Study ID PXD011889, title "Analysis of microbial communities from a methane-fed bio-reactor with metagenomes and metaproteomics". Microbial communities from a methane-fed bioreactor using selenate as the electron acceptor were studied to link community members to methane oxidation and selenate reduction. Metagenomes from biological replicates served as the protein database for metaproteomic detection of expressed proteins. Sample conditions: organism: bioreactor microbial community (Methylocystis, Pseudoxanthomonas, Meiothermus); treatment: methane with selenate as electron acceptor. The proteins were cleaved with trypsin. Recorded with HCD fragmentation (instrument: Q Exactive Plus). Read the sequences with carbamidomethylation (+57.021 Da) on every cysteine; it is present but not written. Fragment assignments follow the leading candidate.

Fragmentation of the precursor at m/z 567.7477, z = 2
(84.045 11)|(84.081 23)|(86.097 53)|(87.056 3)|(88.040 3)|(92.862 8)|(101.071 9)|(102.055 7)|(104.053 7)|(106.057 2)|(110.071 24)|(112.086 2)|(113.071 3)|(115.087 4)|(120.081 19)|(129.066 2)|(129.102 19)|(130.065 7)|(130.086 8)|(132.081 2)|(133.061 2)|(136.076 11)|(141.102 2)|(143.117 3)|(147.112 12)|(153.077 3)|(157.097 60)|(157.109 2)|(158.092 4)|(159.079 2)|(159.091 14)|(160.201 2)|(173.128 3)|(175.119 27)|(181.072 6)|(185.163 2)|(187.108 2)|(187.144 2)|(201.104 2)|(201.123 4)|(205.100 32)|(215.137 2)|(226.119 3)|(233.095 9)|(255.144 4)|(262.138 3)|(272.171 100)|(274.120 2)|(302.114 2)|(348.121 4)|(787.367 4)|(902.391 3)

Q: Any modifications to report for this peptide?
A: None to report.

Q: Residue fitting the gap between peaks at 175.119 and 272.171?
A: Between the peaks lies a gap of 97.052, matching proline (P), for which the residue mass is 97.053.

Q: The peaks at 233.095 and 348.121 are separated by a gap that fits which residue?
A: That is a gap of 115.026, so it matches aspartate (D) (residue mass 115.027).

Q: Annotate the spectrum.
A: 175.119: y1 +R, 272.171: y2 +P, 787.367: y6, 902.391: y7 +D, 233.095: b2 +TM, 348.121: b3 +D, 157.109: y1-H2O, 158.092: y1-NH3, 255.144: y2-NH3, 205.100: a2, 88.040: immonium D, 104.053: immonium M, 112.086: immonium R-NH3, 159.091: immonium W

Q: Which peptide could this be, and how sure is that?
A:
- TMDWDVDPR (high)

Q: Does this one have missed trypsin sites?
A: Missed sites: 0.

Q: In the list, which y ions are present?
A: y1, y2, y6 and y7.